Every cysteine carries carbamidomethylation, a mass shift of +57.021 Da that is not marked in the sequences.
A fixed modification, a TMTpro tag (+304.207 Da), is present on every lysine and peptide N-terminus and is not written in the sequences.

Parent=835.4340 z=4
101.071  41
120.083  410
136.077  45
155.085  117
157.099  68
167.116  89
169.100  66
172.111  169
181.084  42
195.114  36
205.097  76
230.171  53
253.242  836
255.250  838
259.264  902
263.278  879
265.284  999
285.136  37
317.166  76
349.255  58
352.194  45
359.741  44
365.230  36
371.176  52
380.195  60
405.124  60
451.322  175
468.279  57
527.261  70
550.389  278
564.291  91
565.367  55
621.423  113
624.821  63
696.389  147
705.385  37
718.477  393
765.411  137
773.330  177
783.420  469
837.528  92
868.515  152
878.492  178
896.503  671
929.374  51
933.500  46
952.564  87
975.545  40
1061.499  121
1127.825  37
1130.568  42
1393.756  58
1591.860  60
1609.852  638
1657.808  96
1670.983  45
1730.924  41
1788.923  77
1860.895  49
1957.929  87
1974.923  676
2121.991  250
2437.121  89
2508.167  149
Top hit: GSDPSTNQRPPSEMADFLSDAIPGLK
Conf.: 0.90
Modifications: only the fixed ones; Formula: C132[13C]14H234N34[15N]4O48S; Backbone bonds with an ion: 9 of 25; Protein's organism: Cricetulus griseus; Neutral mass: 3337.707 Da
Fragment annotation:
101.071,imm. Q
120.083,imm. F
359.741,y4^2+
451.322,y1
564.291,b3
621.423,y3
718.477,y4
1061.499,b17^2+
1657.808,b13
1974.923,b16
2121.991,b17
2437.121,b20
2508.167,b21
Likely co-fragmented peptide: YLDSIPPGQFMDSSLVK (3+, m/z 835.79): y2 550.389, b3 696.389, b4 783.420, b5 896.503, y6 952.564, y12 1609.852

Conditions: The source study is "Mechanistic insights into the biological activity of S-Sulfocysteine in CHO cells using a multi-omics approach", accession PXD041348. Derived from Cricetulus griseus. The sample: run type: fraction series; strain: CHO-K1 GS; material: cells; extract: tryptic peptides, high pH reversed-phase fraction; fraction: fraction 3. Proteolysis was carried out with trypsin. For these measurements the instrument was timsTOF Pro.